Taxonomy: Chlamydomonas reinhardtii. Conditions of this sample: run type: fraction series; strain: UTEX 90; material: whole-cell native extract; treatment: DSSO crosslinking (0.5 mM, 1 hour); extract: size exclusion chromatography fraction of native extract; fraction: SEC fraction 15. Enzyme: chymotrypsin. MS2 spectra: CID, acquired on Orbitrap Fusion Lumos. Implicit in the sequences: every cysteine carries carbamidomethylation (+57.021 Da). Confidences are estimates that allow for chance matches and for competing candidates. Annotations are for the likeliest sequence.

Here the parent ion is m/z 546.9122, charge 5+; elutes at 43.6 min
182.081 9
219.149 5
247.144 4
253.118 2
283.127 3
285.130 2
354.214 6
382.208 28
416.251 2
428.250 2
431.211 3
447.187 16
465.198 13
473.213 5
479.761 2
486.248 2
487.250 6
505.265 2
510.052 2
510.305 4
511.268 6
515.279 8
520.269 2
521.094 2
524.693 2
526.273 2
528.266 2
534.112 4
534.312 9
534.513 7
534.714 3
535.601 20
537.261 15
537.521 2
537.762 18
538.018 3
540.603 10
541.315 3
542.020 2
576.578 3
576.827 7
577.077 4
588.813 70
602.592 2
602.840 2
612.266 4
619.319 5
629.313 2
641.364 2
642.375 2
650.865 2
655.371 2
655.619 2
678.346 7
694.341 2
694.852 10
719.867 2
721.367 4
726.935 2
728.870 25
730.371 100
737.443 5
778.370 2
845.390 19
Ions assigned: 428.250 -> b4 | 534.112 -> prec-CH4SO⁵⁺ | 534.312 -> b9²⁺ | 694.341 -> y6 | 726.935 -> b13²⁺
Top candidate: GLKEVRDRIASVKNTQKITDAM[+15.9949]KL
Est. probability: 55%
Lower-ranked matches: nothing close
Precursor neutral mass: 2729.525 Da